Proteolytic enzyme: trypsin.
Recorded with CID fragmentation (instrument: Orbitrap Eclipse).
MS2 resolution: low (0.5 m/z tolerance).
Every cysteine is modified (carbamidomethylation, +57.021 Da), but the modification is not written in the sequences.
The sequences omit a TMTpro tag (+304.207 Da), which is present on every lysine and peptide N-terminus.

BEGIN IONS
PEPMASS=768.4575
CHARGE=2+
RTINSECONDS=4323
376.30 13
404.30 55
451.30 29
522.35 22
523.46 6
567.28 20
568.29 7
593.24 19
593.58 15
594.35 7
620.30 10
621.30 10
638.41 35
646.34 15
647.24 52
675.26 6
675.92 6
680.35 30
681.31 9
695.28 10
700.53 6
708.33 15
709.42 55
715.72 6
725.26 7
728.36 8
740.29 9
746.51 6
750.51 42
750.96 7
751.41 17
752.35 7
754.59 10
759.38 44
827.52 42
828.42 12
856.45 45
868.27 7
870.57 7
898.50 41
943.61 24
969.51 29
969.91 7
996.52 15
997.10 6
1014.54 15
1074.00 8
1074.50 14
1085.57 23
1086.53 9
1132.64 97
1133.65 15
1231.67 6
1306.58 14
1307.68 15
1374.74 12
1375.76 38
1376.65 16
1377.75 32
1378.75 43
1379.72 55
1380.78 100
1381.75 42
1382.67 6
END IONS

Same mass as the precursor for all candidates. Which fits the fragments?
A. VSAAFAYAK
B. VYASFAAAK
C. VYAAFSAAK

Choice C (VYAAFSAAK).

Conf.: firm
Marked peaks: 1132.64 y8 | 709.42 b4 | 404.30 b1 | 856.45 b5 | 759.38 prec-H2O²⁺ | 827.52 y5 | 898.50 y6 | 638.41 b3 | 680.35 y4 | 451.30 y1 | 969.51 y7 | 943.61 b6 | 1085.57 b8 | 522.35 y2 | 567.28 b2 | 593.24 y3 | 996.52 b7-H2O | 1133.65 y8 iso1 | 1014.54 b7 | 376.30 a1 | 828.42 y5 iso1 | 621.30 b3-NH3 | 620.30 b3-H2O | 1086.53 b8 iso1 | 681.31 y4 iso1 | 568.29 b2 iso1 | 523.46 y2 iso1